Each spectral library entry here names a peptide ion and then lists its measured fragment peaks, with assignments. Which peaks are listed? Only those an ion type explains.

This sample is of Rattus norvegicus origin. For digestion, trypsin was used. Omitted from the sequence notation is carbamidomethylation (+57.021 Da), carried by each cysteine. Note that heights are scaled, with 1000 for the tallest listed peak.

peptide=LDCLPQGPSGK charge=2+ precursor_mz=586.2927
670.353 (1000) <y7>; 445.241 (710) <y5>
133.043 (586) <immonium C(cam)>; 389.150 (395) <b3>
229.118 (290) <b2>; 556.273 (248) <y6-NH3>
129.103 (192) <y1-H2O>; 388.220 (184) <y4>
201.124 (180) <a2>; 147.113 (99) <y1>
Confidence: almost certain, 99%

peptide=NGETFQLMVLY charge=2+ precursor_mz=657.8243
182.081 (1000) <y1>; 136.076 (788) <immonium Y>
104.053 (541) <immonium M>; 295.166 (450) <y2>
120.081 (441) <immonium F>; 301.115 (289) <b3>
276.134 (283) <int. FQ>; 172.072 (281) <b2>
245.132 (170) <int. LM>; 377.182 (156) <int. TFQ>
677.287 (147) <b6>
Confidence: almost certain, 99%

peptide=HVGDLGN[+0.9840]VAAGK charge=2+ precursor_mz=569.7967
110.072 (1000) <immonium H>; 209.140 (768) <a2>
237.135 (379) <b2>; 204.135 (286) <y2>
129.103 (240) <y1-H2O>; 694.315 (212) <b7>
275.172 (198) <y3>; 346.209 (159) <y4>
147.113 (155) <y1>; 130.087 (122) <y1-NH3>
902.458 (112) <y10>; 186.124 (90) <y2-H2O>
286.140 (79) <int. GDL>; 793.383 (72) <b8>
409.183 (63) <b4>; 445.279 (60) <y5>
187.108 (50) <y2-NH3>; 272.125 (47) <int. VGD>
864.423 (46) <b9>; 343.162 (43) <int. GDLG>
730.410 (39) <y8>; 522.268 (38) <b5>
276.146 (37) <b3-H2O>; 171.113 (30) <int. LG>
617.326 (29) <y7>; 1001.524 (29) <y11>
385.208 (25) <int. VGDL>; 765.388 (24) <a8>
579.288 (23) <b6>; 173.056 (20) <int. GD>
Confidence: almost certain, 99%

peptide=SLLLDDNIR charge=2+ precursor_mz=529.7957
173.128 (1000) <a2>; 175.119 (579) <y1>
201.123 (470) <b2>; 745.383 (390) <y6>
632.300 (289) <y5>; 517.273 (260) <y4>
858.468 (230) <y7>; 402.246 (207) <y3>
199.181 (132) <int. LL-CO>; 158.092 (98) <y1-NH3>
227.176 (61) <int. LL>; 271.177 (60) <y2-NH3>
183.113 (59) <b2-H2O>; 230.077 (56) <int. DN>
112.087 (55) <immonium R-NH3>; 228.134 (50) <int. NI>
314.207 (44) <b3>; 345.104 (40) <int. DDN>
500.245 (37) <y4-NH3>; 229.118 (36) <int. LD>
Confidence: almost certain, 99%